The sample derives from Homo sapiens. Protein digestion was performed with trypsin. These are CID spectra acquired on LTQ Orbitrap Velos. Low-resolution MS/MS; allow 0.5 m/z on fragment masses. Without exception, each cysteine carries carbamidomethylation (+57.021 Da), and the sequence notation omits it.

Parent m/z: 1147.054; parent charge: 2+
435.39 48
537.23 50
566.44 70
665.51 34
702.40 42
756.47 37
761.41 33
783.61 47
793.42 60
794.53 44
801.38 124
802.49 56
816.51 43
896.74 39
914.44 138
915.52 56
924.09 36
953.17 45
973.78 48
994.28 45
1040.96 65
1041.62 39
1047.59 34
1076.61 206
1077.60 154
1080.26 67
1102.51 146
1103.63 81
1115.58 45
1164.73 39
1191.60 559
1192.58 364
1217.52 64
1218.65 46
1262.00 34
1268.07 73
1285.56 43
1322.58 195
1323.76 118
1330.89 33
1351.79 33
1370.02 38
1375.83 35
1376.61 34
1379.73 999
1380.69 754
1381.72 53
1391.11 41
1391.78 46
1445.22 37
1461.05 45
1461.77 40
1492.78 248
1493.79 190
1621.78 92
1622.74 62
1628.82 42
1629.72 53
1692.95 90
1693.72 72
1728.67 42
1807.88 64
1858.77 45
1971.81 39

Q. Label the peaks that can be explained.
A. 435.39 (y3 +LFR) | 566.44 (y4 +M) | 665.51 (y5 +V) | 793.42 (y6 +Q) | 1076.61 (y8 +PW) | 1191.60 (y9 +S(+27.99)) | 1322.58 (y10 +M) | 1379.73 (y11 +G) | 1492.78 (y12 +I) | 1621.78 (y13 +E) | 1692.95 (y14 +A) | 1807.88 (y15 +D) | 1040.96 (y18^2 +EGS) | 801.38 (b8) | 914.44 (b9 +I) | 1102.51 (b11 +GM) | 1217.52 (b12 +S(+27.99)) | 1628.82 (b15 +PWQ) | 1858.77 (b17 +VM) | 1971.81 (b18 +L) | 802.49 (b8 isotope) | 915.52 (b9 isotope) | 1077.60 (y8 isotope) | 1103.63 (b11 isotope) | 1192.58 (y9 isotope) | 1218.65 (b12 isotope) | 1323.76 (y10 isotope) | 1380.69 (y11 isotope) | 1493.79 (y12 isotope) | 1622.74 (y13 isotope) | 1629.72 (b15 isotope)

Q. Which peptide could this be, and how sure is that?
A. IVEGSDAEIGMS(+27.99)PWQVMLFR
Estimated confidence: 90%

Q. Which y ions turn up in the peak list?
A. y3, y4, y5, y6, y8, y9, y10, y11, y12, y13, y14, y15 and y18.

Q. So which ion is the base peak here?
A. At m/z 1379.73 the ion is y11, which denotes the last 11 residues (GMSPWQVMLFR), charge 1+.